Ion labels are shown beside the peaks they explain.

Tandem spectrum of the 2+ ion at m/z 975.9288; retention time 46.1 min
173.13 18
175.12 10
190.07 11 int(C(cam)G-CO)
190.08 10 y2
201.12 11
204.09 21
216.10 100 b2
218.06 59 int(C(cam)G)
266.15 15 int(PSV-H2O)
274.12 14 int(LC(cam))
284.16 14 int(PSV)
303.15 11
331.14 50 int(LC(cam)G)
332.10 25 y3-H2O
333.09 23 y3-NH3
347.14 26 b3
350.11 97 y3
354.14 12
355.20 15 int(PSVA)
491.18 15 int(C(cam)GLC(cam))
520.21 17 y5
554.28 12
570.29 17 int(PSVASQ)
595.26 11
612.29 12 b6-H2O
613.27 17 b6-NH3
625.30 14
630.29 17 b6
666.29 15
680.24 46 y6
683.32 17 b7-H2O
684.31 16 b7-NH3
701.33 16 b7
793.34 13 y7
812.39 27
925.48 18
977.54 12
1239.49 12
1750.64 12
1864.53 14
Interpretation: TNMPSVASQNQLC(cam)GLC(cam)GN
Certainty: high, 99%
Other possibilities: none close
PTMs: carbamidomethylation on C13 and carbamidomethylation on C16 | Chemical formula: C76H127N25O29S3 | Calculated monoisotopic mass: 1949.8394 Da | Precursor error: +1.9 ppm | Backbone bonds with an ion: 9 of 17 | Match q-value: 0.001 | Measured neutral mass: 1949.843 Da | Specificity: one end was not made by the enzyme | Order not shown by the fragments: T1-N2, P4-V6, S8-Q11, G14-L15, G17-N18

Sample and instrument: Proteins were digested with trypsin. Fragmented using HCD.